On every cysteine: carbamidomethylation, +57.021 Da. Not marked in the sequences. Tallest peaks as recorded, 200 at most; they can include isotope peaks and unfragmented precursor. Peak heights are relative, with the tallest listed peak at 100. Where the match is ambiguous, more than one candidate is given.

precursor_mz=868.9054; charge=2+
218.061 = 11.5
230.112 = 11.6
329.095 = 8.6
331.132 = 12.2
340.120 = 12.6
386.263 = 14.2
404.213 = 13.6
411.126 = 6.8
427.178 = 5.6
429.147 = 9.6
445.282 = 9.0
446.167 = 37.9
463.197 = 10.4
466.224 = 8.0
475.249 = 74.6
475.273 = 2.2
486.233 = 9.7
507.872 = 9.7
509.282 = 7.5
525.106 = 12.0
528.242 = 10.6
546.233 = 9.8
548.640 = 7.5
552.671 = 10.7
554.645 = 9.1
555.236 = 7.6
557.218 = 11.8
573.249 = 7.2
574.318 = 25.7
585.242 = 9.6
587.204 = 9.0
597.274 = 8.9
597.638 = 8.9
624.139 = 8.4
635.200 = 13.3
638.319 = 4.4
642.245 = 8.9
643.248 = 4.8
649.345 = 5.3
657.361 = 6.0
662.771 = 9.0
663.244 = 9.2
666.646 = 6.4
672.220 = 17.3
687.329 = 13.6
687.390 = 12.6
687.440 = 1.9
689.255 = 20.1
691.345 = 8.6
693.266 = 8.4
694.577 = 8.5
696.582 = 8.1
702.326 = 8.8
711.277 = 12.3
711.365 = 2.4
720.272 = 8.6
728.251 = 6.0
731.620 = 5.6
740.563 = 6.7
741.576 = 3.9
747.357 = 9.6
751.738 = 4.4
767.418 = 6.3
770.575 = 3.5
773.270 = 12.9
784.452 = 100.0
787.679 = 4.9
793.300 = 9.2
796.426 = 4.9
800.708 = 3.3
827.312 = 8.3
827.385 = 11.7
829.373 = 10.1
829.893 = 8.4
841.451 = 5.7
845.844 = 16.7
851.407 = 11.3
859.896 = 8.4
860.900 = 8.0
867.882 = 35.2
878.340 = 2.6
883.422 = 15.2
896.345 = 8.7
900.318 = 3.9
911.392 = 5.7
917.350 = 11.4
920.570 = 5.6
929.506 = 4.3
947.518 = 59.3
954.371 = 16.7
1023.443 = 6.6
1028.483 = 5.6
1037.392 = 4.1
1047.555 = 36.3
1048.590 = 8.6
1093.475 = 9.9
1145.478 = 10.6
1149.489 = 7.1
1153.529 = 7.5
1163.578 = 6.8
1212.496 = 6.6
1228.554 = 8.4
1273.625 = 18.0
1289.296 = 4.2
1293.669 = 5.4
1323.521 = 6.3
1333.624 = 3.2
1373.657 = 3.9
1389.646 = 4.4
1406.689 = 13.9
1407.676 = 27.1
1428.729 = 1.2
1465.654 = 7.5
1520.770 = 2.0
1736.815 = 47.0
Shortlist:
- GCLDQDTYPLVAEQK	secure, 99%
Modified residues: only the fixed ones
Calculated monoisotopic mass: 1735.8087 Da
Intensity explained: 37%
Order taken from the database: G1-C2, P9-L10, E13-K15
Annotation:
ion	m/z
b2	218.061
y3	404.213
b4	446.167
y4	475.249
y5	574.318
b6-NH3	672.220
b6	689.255
y7-NH3	767.418
b7-NH3	773.270
y7	784.452
precursor-H2O²⁺	859.896
y8-H2O	929.506
y8	947.518
b10-H2O	1145.478
y10	1163.578
y11-H2O	1273.625
b12	1333.624
y12-NH3	1389.646
y12	1406.689
precursor	1736.815

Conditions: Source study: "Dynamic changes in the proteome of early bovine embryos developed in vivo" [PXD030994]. The origin of the sample is Bos taurus. Recorded for this sample: strain: Holstein (donor dams); material: pooled embryos; setting: developed in vivo; time: blastocyst. Protease for the digest: trypsin. Instrument | timsTOF Pro.